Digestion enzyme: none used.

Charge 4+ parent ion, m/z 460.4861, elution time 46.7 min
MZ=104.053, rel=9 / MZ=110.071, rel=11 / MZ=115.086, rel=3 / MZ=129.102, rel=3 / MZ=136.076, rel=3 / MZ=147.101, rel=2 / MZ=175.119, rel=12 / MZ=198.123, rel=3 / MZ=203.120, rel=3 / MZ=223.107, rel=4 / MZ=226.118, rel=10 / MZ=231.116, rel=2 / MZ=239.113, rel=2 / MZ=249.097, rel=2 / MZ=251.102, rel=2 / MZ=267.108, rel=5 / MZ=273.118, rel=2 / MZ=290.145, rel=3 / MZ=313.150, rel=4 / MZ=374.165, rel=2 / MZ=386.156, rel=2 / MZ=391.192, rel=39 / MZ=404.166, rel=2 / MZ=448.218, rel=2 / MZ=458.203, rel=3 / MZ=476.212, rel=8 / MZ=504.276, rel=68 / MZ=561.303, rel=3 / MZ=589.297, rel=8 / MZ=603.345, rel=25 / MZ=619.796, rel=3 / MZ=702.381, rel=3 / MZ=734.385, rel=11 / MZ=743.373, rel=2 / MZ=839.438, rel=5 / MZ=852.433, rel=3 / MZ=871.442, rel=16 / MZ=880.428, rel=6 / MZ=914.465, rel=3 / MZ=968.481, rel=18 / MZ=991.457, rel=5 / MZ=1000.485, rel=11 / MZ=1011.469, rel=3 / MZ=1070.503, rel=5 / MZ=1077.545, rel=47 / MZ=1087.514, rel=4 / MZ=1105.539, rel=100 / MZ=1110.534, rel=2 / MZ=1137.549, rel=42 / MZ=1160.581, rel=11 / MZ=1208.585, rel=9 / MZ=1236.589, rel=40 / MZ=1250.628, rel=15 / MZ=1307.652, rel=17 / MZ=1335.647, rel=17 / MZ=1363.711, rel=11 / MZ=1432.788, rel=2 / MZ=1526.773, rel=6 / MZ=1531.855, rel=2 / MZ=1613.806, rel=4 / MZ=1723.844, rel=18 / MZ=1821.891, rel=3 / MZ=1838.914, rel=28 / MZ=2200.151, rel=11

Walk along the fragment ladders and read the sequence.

The neutral mass is 1837.915 Da for the 4+ precursor at m/z 460.4861.

Here is the y series, read from the C-terminus and starting from water plus a proton (19.018):
y1 175.119: +156.101 = R
y2 290.145: +115.026 = D
y3 391.192: +101.047 = T
y4 504.276: +113.084 = L/I
y5 603.345: +99.069 = V
y6 734.385: +131.040 = M
y7 871.442: +137.057 = H
y8 1000.485: +129.043 = E
y9 1137.549: +137.064 = H
y10 1250.628: +113.079 = L/I
y11 1363.711: +113.083 = L/I
y12 1526.773: +163.062 = Y
y13 1613.806: +87.033 = S
What is left from the last y ion to MH+: 225.12 = a gap that could be P + Q

b ladder, read from the N-terminal end, beginning with a proton (1.007):
b2 226.118: +225.111 = a gap that could be P + Q
b3 313.150: +87.032 = S
b4 476.212: +163.062 = Y
b5 589.297: +113.085 = L/I
b6 702.381: +113.084 = L/I
b7 839.438: +137.057 = H
b8 968.481: +129.043 = E
b9 1105.539: +137.058 = H
b10 1236.589: +131.050 = M
b11 1335.647: +99.058 = V

That gives {225.111}SYLLHEHMVLTDR; these steps do not settle the rest. L = Leu or Ile.

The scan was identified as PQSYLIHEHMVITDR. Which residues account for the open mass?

The gap of 225.111 is PQ, calculated 225.111.
Its calculated mass is 1837.915 Da, and the precursor gives 1837.915.

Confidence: confident
Marked peaks:
104.053,immonium M
110.071,immonium H
136.076,immonium Y
175.119,y1
198.123,a2
203.120,MV-CO internal
223.107,SY-CO internal
226.118,b2
231.116,MV internal
239.113,HE-CO internal
249.097,HE-H2O internal
251.102,SY internal
267.108,HE internal
273.118,y2-NH3
290.145,y2
313.150,b3
374.165,y3-NH3
386.156,HEH-H2O internal
391.192,y3
404.166,HEH internal
448.218,a4
458.203,b4-H2O
476.212,b4
504.276,y4
561.303,a5
589.297,b5
603.345,y5
702.381,b6
734.385,y6
839.438,b7
871.442,y7
968.481,b8
1000.485,y8
1077.545,a9
1105.539,b9
1137.549,y9
1208.585,a10
1236.589,b10
1250.628,y10
1307.652,a11
1335.647,b11
1363.711,y11
1526.773,y12
1613.806,y13
1723.844,y14-H2O
1838.914,p